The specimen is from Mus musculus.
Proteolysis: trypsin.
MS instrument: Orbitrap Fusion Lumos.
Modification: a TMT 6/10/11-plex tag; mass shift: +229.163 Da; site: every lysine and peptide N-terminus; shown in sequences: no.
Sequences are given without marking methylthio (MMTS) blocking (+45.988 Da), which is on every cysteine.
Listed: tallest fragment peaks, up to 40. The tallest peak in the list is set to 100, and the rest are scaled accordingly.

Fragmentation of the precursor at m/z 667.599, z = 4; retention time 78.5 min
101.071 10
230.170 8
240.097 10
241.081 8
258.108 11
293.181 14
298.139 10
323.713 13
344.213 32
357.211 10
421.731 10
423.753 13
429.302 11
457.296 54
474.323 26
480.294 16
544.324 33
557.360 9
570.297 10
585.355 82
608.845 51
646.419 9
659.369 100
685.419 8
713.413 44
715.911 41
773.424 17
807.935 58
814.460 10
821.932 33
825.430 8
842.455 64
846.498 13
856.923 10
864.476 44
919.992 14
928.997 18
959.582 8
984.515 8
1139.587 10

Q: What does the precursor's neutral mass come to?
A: That works out to 2666.367 Da: (m/z − 1.00728) × 4.

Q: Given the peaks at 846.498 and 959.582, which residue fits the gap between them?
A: Difference 113.084, in line with leucine or isoleucine (L/I) (residue mass 113.084).

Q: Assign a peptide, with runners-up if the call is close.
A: NLQQEIS[+79.9663]DLTEQIAEGGKR - very high, 99%

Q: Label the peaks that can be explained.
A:
646.419 → y4+
323.713 → y4++
846.498 → y6+
423.753 → y6++
959.582 → y7+
480.294 → y7++
544.324 → y8++
608.845 → y9++
659.369 → y10++
715.911 → y11++
773.424 → y12++
856.923 → y13++
344.213 → b1+
457.296 → b2+
585.355 → b3+
713.413 → b4+
842.455 → b5+
807.935 → y13-H3PO4++
864.476 → y14-H3PO4++
928.997 → y15-H3PO4++
825.430 → b5-NH3+
1139.587 → b8-H3PO4+
429.302 → a2+
557.360 → a3+
685.419 → a4+
814.460 → a5+
240.097 → internal-QE-H2O
258.108 → internal-QE
101.071 → immonium Q
230.170 → intact tag

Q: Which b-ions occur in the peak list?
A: b1, b2, b3, b4 and b5.